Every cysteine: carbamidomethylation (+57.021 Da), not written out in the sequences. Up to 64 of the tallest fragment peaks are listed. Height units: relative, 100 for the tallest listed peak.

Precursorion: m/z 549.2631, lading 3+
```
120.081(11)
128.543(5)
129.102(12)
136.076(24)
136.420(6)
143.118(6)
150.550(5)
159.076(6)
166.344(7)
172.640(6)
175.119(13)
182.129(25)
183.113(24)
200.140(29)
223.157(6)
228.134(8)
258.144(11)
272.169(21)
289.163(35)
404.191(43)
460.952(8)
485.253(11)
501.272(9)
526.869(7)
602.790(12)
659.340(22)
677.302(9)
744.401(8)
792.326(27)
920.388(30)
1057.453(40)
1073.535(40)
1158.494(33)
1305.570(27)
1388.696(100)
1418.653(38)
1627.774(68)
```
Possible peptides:
* QVLFTHQDCLN[+0.9840]GGR (0.99)
Chemical formula: C69H108N22O23S
Error: -0.2 ppm
Explained intensity: 43%
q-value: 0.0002
Species: Trichoplusia ni
Order taken from the database: Q1-V2, C9-L10
Explained peaks:
```
120.081(11) <imm. F>
128.543(5) <n/a>
129.102(12) <n/a>
136.076(24) <n/a>
136.420(6) <n/a>
143.118(6) <n/a>
150.550(5) <n/a>
159.076(6) <n/a>
166.344(7) <n/a>
172.640(6) <n/a>
175.119(13) <y1>
182.129(25) <n/a>
183.113(24) <n/a>
200.140(29) <a2>
223.157(6) <n/a>
228.134(8) <b2>
258.144(11) <n/a>
272.169(21) <n/a>
289.163(35) <y3>
404.191(43) <y4>
460.952(8) <n/a>
485.253(11) <n/a>
501.272(9) <n/a>
526.869(7) <n/a>
602.790(12) <n/a>
659.340(22) <n/a>
677.302(9) <y6>
744.401(8) <n/a>
792.326(27) <y7>
920.388(30) <y8>
1057.453(40) <y9>
1073.535(40) <n/a>
1158.494(33) <y10>
1305.570(27) <y11>
1388.696(100) <n/a>
1418.653(38) <y12>
1627.774(68) <n/a>
```

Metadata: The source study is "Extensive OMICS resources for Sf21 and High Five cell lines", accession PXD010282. Species listed for the study: Spodoptera frugiperda and Trichoplusia ni. The sample: strain: High Five; material: cells; extract: tryptic peptides, high pH reversed-phase prefractionated; method: MaxQuant Andromeda peak list, HCD FTMS. Peptides were produced with trypsin as the protease. Processing: isotope clusters collapsed and converted to charge 1; other peaks left as measured.